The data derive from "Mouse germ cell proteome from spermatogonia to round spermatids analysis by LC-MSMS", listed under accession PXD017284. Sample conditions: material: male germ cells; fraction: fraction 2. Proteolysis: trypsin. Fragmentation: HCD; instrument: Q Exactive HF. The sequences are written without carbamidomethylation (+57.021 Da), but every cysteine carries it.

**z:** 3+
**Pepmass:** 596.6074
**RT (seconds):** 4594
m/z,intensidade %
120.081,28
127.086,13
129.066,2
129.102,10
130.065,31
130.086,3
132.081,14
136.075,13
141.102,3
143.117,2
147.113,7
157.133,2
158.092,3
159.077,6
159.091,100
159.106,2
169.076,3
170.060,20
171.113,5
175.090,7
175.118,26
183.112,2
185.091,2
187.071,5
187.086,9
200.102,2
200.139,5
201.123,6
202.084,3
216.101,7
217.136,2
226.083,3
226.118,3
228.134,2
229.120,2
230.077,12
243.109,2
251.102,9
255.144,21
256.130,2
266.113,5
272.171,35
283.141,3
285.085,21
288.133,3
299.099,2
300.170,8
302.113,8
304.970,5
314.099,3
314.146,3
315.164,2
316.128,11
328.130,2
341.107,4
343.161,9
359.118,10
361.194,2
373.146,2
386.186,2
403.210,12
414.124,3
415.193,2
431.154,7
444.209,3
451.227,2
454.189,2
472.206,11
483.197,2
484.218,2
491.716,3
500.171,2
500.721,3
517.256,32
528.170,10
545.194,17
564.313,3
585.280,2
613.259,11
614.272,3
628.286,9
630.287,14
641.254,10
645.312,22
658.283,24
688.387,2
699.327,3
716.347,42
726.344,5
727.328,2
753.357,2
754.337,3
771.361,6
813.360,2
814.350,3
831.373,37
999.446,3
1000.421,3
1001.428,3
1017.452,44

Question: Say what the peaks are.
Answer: y1 = 175.118, y2 = 272.171, y3 = 403.210, y4 = 517.256, y5 = 645.312, y6 = 716.347, y7 = 831.373, y8 = 1017.452, b2 = 316.128, b3 = 431.154, b4 = 545.194, b5 = 658.283, b6 = 771.361, y1-NH3 = 158.092, y2-NH3 = 255.144, y3-NH3 = 386.186, y5-NH3 = 628.286, y6-NH3 = 699.327, y7-H2O = 813.360, y7-NH3 = 814.350, y8-H2O = 999.446, y8-NH3 = 1000.421, y8-NH3++ = 500.721, b4-NH3 = 528.170, b5-NH3 = 641.254, b6-H2O = 753.357, b6-NH3 = 754.337, a2 = 288.133, a5 = 630.287, DA-CO internal = 159.077, DA internal = 187.071, AQ internal = 200.102, NI-CO internal = 200.139, NI internal = 228.134, DN internal = 230.077, QN internal = 243.109, IW internal = 300.170, WD internal = 302.113, AQN internal = 314.146, EDN-H2O internal = 341.107, DNI internal = 343.161, EDN internal = 359.118, WDA internal = 373.146, IWD internal = 415.193, imm W = 159.091, y8-NH3 M+1 = 1001.428

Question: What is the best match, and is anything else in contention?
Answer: WEDNIIWDAQNMPR - 0.99

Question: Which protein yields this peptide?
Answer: Transcription initiation factor TFIID subunit 1 (Taf1, Q80UV9), residues 501 to 514.

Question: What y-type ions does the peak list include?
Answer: y1, y2, y3, y4, y5, y6, y7 and y8.

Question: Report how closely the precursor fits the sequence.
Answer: The m/z calculates to 596.6105, so the error is -5.2 ppm.

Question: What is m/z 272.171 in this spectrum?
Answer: m/z 272.171 is y2: the last 2 residues (PR), charge 1+.